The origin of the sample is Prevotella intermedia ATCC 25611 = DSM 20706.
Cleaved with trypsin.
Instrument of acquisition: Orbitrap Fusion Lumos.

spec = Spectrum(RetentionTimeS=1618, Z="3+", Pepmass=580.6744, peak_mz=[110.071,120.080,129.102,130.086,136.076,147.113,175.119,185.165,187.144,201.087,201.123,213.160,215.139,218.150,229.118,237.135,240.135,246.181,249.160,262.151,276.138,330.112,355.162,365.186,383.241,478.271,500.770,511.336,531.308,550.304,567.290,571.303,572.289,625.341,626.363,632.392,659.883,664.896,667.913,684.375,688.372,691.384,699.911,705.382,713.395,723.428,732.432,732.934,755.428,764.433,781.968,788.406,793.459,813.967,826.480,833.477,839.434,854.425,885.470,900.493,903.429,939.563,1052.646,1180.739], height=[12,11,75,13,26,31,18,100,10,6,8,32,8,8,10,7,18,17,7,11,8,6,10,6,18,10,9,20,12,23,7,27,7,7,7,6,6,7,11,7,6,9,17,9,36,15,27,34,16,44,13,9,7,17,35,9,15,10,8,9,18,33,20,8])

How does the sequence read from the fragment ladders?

Precursor m/z = 580.6744, charge = 3+, neutral mass = 1739.001 Da.

Reading the y ions from the C-terminus, with water plus a proton (19.018) as the start:
y1 147.113: +128.095 = K
y2 246.181: +99.068 = V
y3 383.241: +137.060 = H
y4 511.336: +128.095 = K
y5 626.363: +115.027 = D
y6 713.395: +87.032 = S
y7 826.480: +113.085 = L/I
y8 939.563: +113.083 = L/I
y9 1052.646: +113.083 = L/I
y10 1180.739: +128.093 = K
Intact peptide (MH+) less the final y ion: 559.27 = an unread stretch

With a proton (1.007) as the starting point, the b ladder from the N-terminus reads:
b2 213.160: +212.153 = a gap that could be L/I + V
b? 688.372: +475.212 = an unread stretch

Between the cleavages of b 213.160 and y 1180.739, by the precursor mass: 347.12 = an unread stretch

The steps fix <gap 212.153><gap 347.12>KLLLSDKHVK, where a mass stands for residues that they leave open. Mass does not tell L from I, so L stands for either.

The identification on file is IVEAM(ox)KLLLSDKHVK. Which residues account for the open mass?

IV weighs 212.152, for the gap of 212.153.
EAM(ox) weighs 347.115, for the gap of 347.12.
Peptide mass: 1739.002 Da (calculated).

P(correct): 0.99
Fragment ions: 185.165 is a2, 129.102 is y1-18, 764.433 is y13^2, 713.395 is y6, 826.480 is y7, 732.934 is y13-64^2+i, 939.563 is y8, 213.160 is b2, 147.113 is y1, 732.432 is y13-64^2, 511.336 is y4, 1052.646 is y9, 383.241 is y3, 813.967 is y14^2, 246.181 is y2, 699.911 is y12^2, 755.428 is y13-18^2, 130.086 is y1-17, 781.968 is y14-64^2, 110.071 is imm(H), 667.913 is y12-64^2, 229.118 is internal VE, 1180.739 is y10, 201.123 is internal LS, 276.138 is internal M(ox)K, 626.363 is y5, 237.135 is internal HV, 688.372 is b6, 201.087 is internal EA
Probably co-isolated: EKDYFLM(ox)AK, 2+, precursor 580.79. Ions: 218.150 is y2, 365.186 is y3, 478.271 is y4, 625.341 is y5, 788.406 is y6, 903.429 is y7